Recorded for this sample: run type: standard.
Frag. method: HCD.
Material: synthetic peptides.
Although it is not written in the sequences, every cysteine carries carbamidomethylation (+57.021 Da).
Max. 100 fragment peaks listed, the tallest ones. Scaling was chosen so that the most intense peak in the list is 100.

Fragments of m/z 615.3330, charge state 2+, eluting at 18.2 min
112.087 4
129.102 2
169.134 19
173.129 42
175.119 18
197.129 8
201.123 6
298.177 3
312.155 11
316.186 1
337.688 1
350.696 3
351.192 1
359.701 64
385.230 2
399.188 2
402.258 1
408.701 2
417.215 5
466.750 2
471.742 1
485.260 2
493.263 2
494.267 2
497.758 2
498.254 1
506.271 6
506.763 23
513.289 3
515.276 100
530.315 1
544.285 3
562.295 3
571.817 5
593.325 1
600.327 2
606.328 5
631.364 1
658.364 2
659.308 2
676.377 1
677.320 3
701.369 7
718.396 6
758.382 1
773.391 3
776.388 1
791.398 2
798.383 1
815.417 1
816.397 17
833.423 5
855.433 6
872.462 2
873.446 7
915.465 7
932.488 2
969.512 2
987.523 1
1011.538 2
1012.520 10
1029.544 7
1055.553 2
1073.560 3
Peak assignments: 112.087 [imm R-NH3], 169.134 [internal PV-CO], 173.129 [a2], 175.119 [y1], 197.129 [internal PV], 201.123 [b2], 298.177 [b3], 312.155 [internal PVD], 316.186 [y5²⁺], 350.696 [y6-H2O²⁺], 351.192 [y6-NH3²⁺], 359.701 [y6²⁺], 385.230 [y3-NH3], 399.188 [internal PVDS], 402.258 [y3], 408.701 [y7-NH3²⁺], 417.215 [y7²⁺], 466.750 [y8²⁺], 506.271 [y9-H2O²⁺], 506.763 [y9-NH3²⁺], 513.289 [y4-NH3], 515.276 [y9²⁺], 530.315 [y4], 571.817 [y10²⁺], 606.328 [prec-H2O²⁺], 631.364 [y5], 701.369 [y6-NH3], 718.396 [y6], 815.417 [y7-H2O], 816.397 [y7-NH3], 833.423 [y7], 915.465 [y8-NH3], 932.488 [y8], 1011.538 [y9-H2O], 1012.520 [y9-NH3], 1029.544 [y9], 1055.553 [b10]
Candidate peptides:
  SLPVDSTQARR, 99%
Mods: none
Precursor mass error: -0.8 ppm
Cleavages seen: 9 of 10
Measured neutral mass: 1228.651 Da